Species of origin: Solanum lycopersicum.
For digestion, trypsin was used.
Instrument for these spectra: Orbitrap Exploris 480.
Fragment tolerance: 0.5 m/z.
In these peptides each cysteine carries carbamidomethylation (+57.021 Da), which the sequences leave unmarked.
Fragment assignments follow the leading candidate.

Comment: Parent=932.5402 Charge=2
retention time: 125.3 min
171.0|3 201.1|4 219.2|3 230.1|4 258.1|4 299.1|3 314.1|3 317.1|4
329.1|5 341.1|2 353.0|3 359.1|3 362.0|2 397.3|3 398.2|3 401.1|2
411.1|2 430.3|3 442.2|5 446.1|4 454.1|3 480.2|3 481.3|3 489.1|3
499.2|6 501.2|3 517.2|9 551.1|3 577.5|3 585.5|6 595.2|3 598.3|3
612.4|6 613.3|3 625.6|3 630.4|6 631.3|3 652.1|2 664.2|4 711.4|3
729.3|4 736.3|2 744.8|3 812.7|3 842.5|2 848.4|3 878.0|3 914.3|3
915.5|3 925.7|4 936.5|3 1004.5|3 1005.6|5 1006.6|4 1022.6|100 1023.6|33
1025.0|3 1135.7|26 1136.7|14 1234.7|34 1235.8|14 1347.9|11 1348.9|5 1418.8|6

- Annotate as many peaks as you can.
  359.1  y3 +AIR
925.7  y8
1022.6  y9 +P
1135.7  y10 +L
1234.7  y11 +V
1347.9  y12 +I
1418.8  y13 +A
317.1  b3 +STQ
446.1  b4 +E
517.2  b5 +A
630.4  b6 +I
729.3  b7 +V
842.5  b8 +L
341.1  y3-18
1004.5  y9-18
1005.6  y9-17
171.0  b2-18
299.1  b3-18
499.2  b5-18
612.4  b6-18
711.4  b7-18
489.1  a5
631.3  b6 13C
1006.6  y9-17 13C
1023.6  y9 13C
1136.7  y10 13C
1235.8  y11 13C
1348.9  y12 13C

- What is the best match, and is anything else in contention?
  STQEAIVLPPWVALAIR
Confidence in the match: 99%

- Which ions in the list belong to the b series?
  b3, b4, b5, b6, b7 and b8.